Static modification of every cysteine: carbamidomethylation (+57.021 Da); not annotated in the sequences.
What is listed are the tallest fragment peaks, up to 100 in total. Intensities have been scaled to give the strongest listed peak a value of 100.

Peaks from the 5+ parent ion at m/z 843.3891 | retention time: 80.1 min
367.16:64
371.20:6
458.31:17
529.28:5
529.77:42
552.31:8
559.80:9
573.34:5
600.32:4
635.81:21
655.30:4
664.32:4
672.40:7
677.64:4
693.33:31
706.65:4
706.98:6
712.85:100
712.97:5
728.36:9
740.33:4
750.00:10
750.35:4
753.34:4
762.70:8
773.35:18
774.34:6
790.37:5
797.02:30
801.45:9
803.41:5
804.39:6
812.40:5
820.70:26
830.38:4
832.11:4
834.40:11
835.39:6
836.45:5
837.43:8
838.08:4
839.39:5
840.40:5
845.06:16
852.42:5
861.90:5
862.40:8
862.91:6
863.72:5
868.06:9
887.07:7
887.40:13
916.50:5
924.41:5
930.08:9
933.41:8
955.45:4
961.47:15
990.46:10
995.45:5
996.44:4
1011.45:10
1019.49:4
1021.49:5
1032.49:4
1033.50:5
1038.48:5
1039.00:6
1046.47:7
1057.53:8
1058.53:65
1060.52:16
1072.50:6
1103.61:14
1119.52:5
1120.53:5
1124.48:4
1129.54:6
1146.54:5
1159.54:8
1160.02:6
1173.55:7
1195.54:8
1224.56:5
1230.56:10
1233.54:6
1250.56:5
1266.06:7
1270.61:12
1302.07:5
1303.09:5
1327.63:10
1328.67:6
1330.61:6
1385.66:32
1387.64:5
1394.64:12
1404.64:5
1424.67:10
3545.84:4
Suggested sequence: RVDIDEFDENKFVDEHEEAAAAAGEPGPDPCEVDGLLR isolated at M+1
Estimated confidence: 50%
Could also be: RVDIDEFDEN[Deamidated]KFVDEHEEAAAAAGEPGPDPCEVDGLLR [10%]; none of these [40%]
A deamidated peptide is hard to tell from a heavier isotope of the unmodified one.
Explained peaks, assuming the first: int(PGPD) (367.16), b3 (371.20), y4 (458.31), y9^2 (529.77), y5 (573.34), y11^2 (635.81), y12^2 (664.32), y6 (672.40), b17^3 (706.65), b17^3 13C (706.98), y13^2 (712.85), b6 (728.36), b19^3 (773.35), b20^3 (797.02), y7 (801.45), b13^2 (804.39), b21^3 (820.70), b14^2 (861.90), b14^2 13C (862.40), b23^3 (868.06), b24^3 (887.07), b24^3 13C (887.40), b25^3 (930.08), y8 (961.47), b8 (990.46), y9 (1058.53), y10 (1173.55), b21^2 (1230.56), b10 (1233.54), b22^2 (1266.06), y11 (1270.61), y25^2 (1303.09), y12 (1327.63), b25^2 (1394.64), prec^3 (1404.64), y13 (1424.67)

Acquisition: Sample origin: Mus musculus. Experimental condition: material: brain tryptic digest; dose: 100 ng peptide injected. Proteolytic enzyme: trypsin. Spectra were recorded on Q Exactive using HCD fragmentation.